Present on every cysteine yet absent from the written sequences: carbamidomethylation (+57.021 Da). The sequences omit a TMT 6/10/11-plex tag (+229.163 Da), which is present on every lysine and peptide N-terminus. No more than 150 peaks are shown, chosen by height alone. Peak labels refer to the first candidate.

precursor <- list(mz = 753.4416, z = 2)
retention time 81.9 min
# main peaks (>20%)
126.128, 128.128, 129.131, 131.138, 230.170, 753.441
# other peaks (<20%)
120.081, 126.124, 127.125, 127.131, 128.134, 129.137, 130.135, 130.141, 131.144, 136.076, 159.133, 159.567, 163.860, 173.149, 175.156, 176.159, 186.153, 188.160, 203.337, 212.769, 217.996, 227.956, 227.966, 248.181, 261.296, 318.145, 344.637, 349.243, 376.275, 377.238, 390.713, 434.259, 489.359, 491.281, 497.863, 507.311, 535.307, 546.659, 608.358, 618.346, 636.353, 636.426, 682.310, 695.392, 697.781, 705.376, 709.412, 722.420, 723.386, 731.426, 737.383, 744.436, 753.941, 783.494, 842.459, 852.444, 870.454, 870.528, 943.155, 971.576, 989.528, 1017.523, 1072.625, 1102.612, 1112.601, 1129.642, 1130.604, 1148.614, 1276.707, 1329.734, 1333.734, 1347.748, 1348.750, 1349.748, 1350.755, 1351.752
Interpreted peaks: 376.275 y1+ +K, 489.359 y2+ +I, 636.426 y3+ +F, 783.494 y4+ +F, 870.528 y5+ +S, 971.576 y6+ +T, 1072.625 y7+ +T, 1129.642 y8+ +G, 377.238 b1+ +F, 434.259 b2+ +G, 535.307 b3+ +T, 636.353 b4+ +T, 723.386 b5+ +S, 870.454 b6+ +F, 1017.523 b7+ +F, 1130.604 b8+ +I, 618.346 b4-H2O+, 705.376 b5-H2O+, 852.444 b6-H2O+, 1112.601 b8-H2O+, 349.243 a1+, 507.311 a3+, 608.358 a4+, 695.392 a5+, 842.459 a6+, 989.528 a7+, 1102.612 a8+, 744.436 precursor-H2O++, 753.441 precursor++, 120.081 imm. F, 230.170 whole tag, 126.124 reporter ion, 126.128 reporter ion, 127.125 reporter ion, 127.131 reporter ion, 128.128 reporter ion, 128.134 reporter ion, 129.131 reporter ion, 129.137 reporter ion, 130.135 reporter ion, 130.141 reporter ion, 131.138 reporter ion, 131.144 reporter ion, 753.941 precursor++ isotope
Candidate peptides:
#1 FGTTSFFIK, probability 0.99
Share of listed intensity explained: 86%
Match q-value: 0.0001
Measured neutral mass: 1504.869 Da

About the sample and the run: The sample was taken from Drosophila melanogaster. Recorded for this sample: material: embryos; time: 18-24 h after egg laying; extract: anti-HA immunoprecipitation; mixed conditions: BRWD3-HA IP and Oregon-R control IP, 3 replicates each. Digest: trypsin. MS/MS on Orbitrap Fusion, fragmentation by HCD.